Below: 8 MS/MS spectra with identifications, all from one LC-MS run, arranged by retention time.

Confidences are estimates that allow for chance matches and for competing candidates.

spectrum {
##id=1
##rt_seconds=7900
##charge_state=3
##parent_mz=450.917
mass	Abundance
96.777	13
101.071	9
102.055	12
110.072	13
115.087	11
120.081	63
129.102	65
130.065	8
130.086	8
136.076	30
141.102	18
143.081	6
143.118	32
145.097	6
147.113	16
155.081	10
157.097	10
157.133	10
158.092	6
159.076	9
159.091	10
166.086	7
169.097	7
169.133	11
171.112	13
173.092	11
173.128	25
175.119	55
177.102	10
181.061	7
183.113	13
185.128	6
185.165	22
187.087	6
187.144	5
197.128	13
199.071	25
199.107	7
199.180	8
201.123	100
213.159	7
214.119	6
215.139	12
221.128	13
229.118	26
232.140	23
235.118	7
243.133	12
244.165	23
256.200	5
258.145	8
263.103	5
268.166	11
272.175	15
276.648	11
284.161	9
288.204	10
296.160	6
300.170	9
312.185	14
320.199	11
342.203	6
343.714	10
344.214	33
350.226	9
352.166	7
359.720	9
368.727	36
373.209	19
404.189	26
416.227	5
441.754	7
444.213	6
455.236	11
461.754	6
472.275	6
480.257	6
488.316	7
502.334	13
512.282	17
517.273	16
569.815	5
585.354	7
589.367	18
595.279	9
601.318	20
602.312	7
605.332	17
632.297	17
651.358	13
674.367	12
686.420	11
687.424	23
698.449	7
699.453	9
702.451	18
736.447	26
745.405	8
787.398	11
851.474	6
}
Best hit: DLVTADPHTLIR
Probability correct: 99%
Matched intensity: 23%
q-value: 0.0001
Ion assignments: 110.072 is immonium H, 158.092 is y1-NH3, 175.119 is y1, 201.123 is a2, 229.118 is b2, 288.204 is y2, 320.199 is y5²⁺, 359.720 is y6-H2O²⁺, 368.727 is y6²⁺, 461.754 is y8²⁺, 502.334 is y4, 512.282 is y9²⁺, 736.447 is y6, 851.474 is y7

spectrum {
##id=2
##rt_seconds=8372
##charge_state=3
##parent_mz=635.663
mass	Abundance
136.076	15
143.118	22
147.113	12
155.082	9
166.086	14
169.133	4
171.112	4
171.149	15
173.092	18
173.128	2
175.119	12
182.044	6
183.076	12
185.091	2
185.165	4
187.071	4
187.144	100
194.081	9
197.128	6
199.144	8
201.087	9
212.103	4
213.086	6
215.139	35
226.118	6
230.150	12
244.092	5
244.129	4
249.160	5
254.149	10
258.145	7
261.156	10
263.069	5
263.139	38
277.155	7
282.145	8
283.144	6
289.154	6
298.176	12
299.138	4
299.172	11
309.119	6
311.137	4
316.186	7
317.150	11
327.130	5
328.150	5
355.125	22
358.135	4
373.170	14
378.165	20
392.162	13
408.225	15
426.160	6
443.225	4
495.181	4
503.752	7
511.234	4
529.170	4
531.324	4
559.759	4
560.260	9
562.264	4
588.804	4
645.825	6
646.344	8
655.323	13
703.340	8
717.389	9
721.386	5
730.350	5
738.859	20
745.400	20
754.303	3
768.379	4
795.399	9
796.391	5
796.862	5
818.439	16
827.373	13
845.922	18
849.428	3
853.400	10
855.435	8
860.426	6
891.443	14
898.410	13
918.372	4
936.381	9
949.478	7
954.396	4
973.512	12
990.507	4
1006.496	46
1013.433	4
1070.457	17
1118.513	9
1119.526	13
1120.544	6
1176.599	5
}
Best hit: TLTIADNGIGMTADEVKR
Probability correct: 99%
Matched intensity: 34%
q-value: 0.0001
Ion assignments: 175.119 is y1, 187.144 is a2, 197.128 is b2-H2O, 215.139 is b2, 298.176 is b3-H2O, 316.186 is b3, 358.135 is int. ADNG, 503.752 is y9²⁺, 531.324 is y4, 588.804 is y11²⁺, 645.825 is y12²⁺, 646.344 is y5, 703.340 is y13²⁺, 717.389 is y6, 730.350 is y14-NH3²⁺, 738.859 is y14²⁺, 795.399 is y15²⁺, 818.439 is y7, 845.922 is y16²⁺, 949.478 is y8, 1006.496 is y9, 1176.599 is y11

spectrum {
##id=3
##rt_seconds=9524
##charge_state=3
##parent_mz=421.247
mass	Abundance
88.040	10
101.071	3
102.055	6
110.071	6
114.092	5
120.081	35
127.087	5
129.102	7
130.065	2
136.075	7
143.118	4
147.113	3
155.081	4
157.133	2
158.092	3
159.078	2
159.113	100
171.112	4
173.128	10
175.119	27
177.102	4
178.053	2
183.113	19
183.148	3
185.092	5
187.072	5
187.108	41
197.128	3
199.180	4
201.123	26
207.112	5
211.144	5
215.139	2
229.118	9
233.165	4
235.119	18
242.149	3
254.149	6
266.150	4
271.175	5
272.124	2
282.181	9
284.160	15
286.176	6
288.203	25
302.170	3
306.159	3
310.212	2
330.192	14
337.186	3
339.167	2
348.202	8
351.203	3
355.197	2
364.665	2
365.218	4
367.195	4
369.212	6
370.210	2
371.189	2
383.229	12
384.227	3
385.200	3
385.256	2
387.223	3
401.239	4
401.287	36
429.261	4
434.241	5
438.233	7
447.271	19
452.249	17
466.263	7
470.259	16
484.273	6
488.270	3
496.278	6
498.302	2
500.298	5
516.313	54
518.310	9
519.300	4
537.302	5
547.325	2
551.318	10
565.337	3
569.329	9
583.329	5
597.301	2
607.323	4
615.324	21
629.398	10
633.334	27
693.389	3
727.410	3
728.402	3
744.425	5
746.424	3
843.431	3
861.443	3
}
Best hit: HPLVADLDLIR
Probability correct: 99%
Matched intensity: 37%
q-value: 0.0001
Ion assignments: 88.040 is immonium D, 110.071 is immonium H, 158.092 is y1-NH3, 175.119 is y1, 235.119 is b2, 271.175 is y2-NH3, 288.203 is y2, 310.212 is int. PLV, 330.192 is b3-H2O, 348.202 is b3, 401.287 is y3, 429.261 is b4-H2O, 447.271 is b4, 496.278 is int. PLVAD, 498.302 is y4-H2O, 500.298 is b5-H2O, 516.313 is y4, 518.310 is b5, 615.324 is b6-H2O, 629.398 is y5, 633.334 is b6, 728.402 is b7-H2O, 744.425 is y6, 746.424 is b7, 843.431 is b8-H2O, 861.443 is b8

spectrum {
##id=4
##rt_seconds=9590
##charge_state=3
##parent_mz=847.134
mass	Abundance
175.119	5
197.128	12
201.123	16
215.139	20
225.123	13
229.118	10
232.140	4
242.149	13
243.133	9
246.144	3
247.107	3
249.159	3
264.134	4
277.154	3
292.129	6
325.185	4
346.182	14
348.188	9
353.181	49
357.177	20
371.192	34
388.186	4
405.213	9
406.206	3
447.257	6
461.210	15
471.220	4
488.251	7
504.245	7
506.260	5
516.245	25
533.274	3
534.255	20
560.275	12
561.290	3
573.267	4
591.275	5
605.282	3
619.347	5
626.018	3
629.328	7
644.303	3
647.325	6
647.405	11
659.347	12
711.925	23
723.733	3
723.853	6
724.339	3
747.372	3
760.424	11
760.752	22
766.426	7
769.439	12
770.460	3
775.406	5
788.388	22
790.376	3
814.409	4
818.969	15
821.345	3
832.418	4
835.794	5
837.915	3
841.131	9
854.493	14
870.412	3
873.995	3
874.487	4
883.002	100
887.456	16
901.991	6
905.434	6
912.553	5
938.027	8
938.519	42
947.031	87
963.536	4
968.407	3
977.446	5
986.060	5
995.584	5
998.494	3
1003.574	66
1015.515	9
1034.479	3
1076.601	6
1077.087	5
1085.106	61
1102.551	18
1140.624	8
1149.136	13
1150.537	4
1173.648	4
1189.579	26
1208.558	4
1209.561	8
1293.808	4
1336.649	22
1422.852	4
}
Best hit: ELQYLQGAVDEPKRPLAAIVGGSK
Probability correct: 99%
Matched intensity: 64%
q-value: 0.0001
Ion assignments: 215.139 is a2, 225.123 is b2-H2O, 242.149 is int. LQ, 243.133 is b2, 249.159 is int. YL-CO, 264.134 is int. QY-CO, 277.154 is int. YL, 292.129 is int. QY, 348.188 is y4, 353.181 is b3-H2O, 371.192 is b3, 405.213 is int. LQY, 447.257 is y5, 506.260 is a4, 516.245 is b4-H2O, 533.274 is int. QYLQ, 534.255 is b4, 629.328 is b5-H2O, 647.405 is y13²⁺, 711.925 is y14²⁺, 766.426 is y22³⁺, 769.439 is y15²⁺, 775.406 is b6, 814.409 is b7-H2O, 818.969 is y16²⁺, 832.418 is b7, 841.131 is precursor-H2O³⁺, 854.493 is y17²⁺, 873.995 is y18-H2O²⁺, 874.487 is y18-NH3²⁺, 883.002 is y18²⁺, 912.553 is y10, 938.027 is y19-H2O²⁺, 938.519 is y19-NH3²⁺, 947.031 is y19²⁺, 1003.574 is y20²⁺, 1076.601 is y21-NH3²⁺, 1085.106 is y21²⁺, 1140.624 is y22-NH3²⁺, 1149.136 is y22²⁺, 1293.808 is y13, 1422.852 is y14

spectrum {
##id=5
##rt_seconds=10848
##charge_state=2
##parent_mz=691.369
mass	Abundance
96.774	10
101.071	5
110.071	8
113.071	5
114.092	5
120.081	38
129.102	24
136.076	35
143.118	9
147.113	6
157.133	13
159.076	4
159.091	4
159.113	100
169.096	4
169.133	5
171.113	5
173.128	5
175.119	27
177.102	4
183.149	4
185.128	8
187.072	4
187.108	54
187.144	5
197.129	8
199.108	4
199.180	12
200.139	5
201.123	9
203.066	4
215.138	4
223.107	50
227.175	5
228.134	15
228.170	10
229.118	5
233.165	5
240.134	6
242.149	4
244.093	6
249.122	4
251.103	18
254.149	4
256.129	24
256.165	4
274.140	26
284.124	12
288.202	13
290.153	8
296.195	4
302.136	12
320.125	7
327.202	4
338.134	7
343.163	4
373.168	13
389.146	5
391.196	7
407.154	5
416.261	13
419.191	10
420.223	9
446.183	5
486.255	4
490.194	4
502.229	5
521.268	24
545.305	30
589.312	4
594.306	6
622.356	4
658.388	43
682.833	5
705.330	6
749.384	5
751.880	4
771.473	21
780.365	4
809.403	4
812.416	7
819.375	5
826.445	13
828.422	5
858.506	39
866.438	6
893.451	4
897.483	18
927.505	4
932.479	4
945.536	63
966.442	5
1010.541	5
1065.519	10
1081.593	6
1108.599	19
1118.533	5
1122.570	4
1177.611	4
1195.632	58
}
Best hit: SVSYSSLLEQIR
Probability correct: 99%
Matched intensity: 58%
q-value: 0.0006
Ion assignments: 101.071 is immonium Q, 136.076 is immonium Y, 159.113 is a2, 169.096 is b2-H2O, 173.128 is int. SL-CO, 175.119 is y1, 187.108 is b2, 199.180 is int. LL-CO, 201.123 is int. SL, 223.107 is int. SY-CO, 227.175 is int. LL, 242.149 is int. QI, 251.103 is int. SY, 256.129 is b3-H2O, 274.140 is b3, 288.202 is y2, 320.125 is int. SYS-H2O, 338.134 is int. SYS, 416.261 is y3, 419.191 is b4-H2O, 545.305 is y4, 589.312 is y10-H2O²⁺, 658.388 is y5, 771.473 is y6, 858.506 is y7, 945.536 is y8, 1108.599 is y9, 1177.611 is y10-H2O, 1195.632 is y10

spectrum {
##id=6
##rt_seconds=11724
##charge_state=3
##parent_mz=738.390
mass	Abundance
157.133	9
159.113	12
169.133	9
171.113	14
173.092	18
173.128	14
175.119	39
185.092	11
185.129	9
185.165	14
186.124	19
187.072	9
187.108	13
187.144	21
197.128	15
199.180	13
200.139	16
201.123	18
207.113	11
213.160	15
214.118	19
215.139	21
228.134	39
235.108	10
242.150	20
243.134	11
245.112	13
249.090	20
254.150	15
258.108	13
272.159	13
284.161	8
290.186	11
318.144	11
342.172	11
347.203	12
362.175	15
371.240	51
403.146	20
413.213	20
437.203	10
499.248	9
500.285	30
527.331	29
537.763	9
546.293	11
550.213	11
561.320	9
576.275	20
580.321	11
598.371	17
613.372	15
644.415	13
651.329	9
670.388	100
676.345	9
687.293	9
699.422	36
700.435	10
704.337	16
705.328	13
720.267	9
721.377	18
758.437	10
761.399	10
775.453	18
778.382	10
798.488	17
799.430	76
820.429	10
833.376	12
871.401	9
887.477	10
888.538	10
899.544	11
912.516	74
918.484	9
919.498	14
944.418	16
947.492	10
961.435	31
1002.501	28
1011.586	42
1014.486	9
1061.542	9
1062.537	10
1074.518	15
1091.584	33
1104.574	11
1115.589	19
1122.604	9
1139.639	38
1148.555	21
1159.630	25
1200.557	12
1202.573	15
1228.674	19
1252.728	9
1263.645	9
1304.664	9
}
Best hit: VQNAYGAEQIQVLEGLEPVR
Probability correct: 99%
Matched intensity: 51%
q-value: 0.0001
Ion assignments: 169.133 is int. PV-CO, 171.113 is int. GL, 175.119 is y1, 185.165 is int. VL-CO, 186.124 is y3²⁺, 187.072 is int. EG, 197.128 is int. PV, 200.139 is a2, 207.113 is int. AY-CO, 213.160 is int. VL, 215.139 is int. LE-CO, 228.134 is b2, 235.108 is int. AY, 242.150 is int. QI, 243.134 is int. LE, 258.108 is int. EQ, 342.172 is b3, 371.240 is y3, 413.213 is b4, 499.248 is int. EQIQ, 500.285 is y4, 561.320 is y10-H2O²⁺, 576.275 is b5, 613.372 is y5, 670.388 is y6, 676.345 is a7, 704.337 is b7, 799.430 is y7, 833.376 is b8, 912.516 is y8, 944.418 is b9-NH3, 961.435 is b9, 1011.586 is y9, 1074.518 is b10, 1122.604 is y10-NH3, 1139.639 is y10, 1202.573 is b11, 1252.728 is y11

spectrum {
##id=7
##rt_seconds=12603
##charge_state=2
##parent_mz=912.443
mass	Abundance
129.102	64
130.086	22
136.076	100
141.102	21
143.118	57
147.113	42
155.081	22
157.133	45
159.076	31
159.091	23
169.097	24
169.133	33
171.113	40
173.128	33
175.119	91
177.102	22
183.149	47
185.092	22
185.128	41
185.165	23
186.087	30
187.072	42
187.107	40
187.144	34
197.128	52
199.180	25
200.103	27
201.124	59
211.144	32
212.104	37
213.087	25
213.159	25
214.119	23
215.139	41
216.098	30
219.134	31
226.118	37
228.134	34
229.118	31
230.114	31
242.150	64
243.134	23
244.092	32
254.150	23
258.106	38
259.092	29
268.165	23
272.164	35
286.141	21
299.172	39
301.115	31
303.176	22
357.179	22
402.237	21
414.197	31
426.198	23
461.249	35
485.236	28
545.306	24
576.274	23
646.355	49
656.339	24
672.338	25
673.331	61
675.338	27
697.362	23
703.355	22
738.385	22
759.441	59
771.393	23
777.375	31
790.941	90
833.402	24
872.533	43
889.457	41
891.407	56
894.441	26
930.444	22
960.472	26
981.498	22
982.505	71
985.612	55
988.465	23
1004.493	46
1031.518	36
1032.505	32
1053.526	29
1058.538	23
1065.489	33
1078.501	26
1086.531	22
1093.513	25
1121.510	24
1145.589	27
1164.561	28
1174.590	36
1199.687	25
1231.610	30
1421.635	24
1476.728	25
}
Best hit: YDC[Carbamidomethyl]DADVLLLTIEQR
Probability correct: 90%
Matched intensity: 14%
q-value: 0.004
Ion assignments: 136.076 is immonium Y, 175.119 is y1, 303.176 is y2, 545.306 is y4, 646.355 is y5, 759.441 is y6, 872.533 is y7, 985.612 is y8, 1199.687 is y10

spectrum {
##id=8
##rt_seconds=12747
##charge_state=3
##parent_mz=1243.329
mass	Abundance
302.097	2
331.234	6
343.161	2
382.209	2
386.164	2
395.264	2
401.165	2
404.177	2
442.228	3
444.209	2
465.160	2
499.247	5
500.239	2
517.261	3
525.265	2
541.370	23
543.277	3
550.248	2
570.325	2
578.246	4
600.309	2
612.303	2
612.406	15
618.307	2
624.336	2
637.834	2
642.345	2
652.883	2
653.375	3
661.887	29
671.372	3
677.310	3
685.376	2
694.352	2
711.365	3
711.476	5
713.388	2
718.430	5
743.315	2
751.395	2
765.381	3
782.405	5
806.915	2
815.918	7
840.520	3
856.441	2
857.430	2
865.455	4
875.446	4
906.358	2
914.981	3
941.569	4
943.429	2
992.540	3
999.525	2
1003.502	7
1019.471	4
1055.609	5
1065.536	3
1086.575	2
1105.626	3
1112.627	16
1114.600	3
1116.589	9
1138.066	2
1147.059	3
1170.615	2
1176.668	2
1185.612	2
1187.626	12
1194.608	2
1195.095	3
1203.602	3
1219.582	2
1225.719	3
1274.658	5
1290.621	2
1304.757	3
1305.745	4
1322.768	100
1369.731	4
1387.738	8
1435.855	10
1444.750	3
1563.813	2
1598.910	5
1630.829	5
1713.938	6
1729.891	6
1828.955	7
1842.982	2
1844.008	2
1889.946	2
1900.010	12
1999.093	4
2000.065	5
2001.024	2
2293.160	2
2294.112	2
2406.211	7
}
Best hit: TSNTITKEQLASLGGEVVGEDYLPLGNTEVAPIIAK
Probability correct: 99%
Matched intensity: 83%
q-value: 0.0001
Ion assignments: 302.097 is int. GED, 331.234 is y3, 343.161 is int. GGEV, 382.209 is int. PLGN, 386.164 is b4-H2O, 395.264 is int. APII, 401.165 is int. VGED, 404.177 is b4, 442.228 is int. EQLA, 444.209 is int. NTEV, 465.160 is int. GEDY, 499.247 is b5-H2O, 500.239 is b5-NH3, 517.261 is b5, 541.370 is y5, 612.406 is y6, 618.307 is b6, 637.834 is b12²⁺, 652.883 is y13-H2O²⁺, 653.375 is y13-NH3²⁺, 661.887 is y13²⁺, 685.376 is b13-H2O²⁺, 711.476 is y7, 718.430 is y14²⁺, 751.395 is b15²⁺, 806.915 is b16-H2O²⁺, 815.918 is b16²⁺, 840.520 is y8, 856.441 is b17-H2O²⁺, 857.430 is b8-H2O, 865.455 is b17²⁺, 875.446 is b8, 914.981 is b18²⁺, 941.569 is y9, 1003.502 is b9, 1055.609 is y10, 1065.536 is b21²⁺, 1112.627 is y11, 1116.589 is b10, 1138.066 is b22-H2O²⁺, 1147.059 is b22²⁺, 1170.615 is b11-NH3, 1187.626 is b11, 1194.608 is b23-H2O²⁺, 1195.095 is b23-NH3²⁺, 1203.602 is b23²⁺, 1225.719 is y12, 1274.658 is b12, 1304.757 is y13-H2O, 1305.745 is y13-NH3, 1322.768 is y13, 1369.731 is b13-H2O, 1387.738 is b13, 1435.855 is y14, 1444.750 is b14, 1598.910 is y15, 1630.829 is b16, 1713.938 is y16, 1729.891 is b17, 1828.955 is b18, 1842.982 is y17, 1900.010 is y18, 1999.093 is y19, 2406.211 is b23

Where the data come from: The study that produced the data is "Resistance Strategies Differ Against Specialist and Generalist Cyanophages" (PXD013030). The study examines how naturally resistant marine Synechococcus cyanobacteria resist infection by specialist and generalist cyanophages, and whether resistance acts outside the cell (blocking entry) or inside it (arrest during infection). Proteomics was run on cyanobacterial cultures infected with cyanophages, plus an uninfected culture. Recorded for this sample: organism: Synechococcus; treatment: cyanophage infection. The proteins had been digested by trypsin. Instrument: Q Exactive (fragmentation by HCD).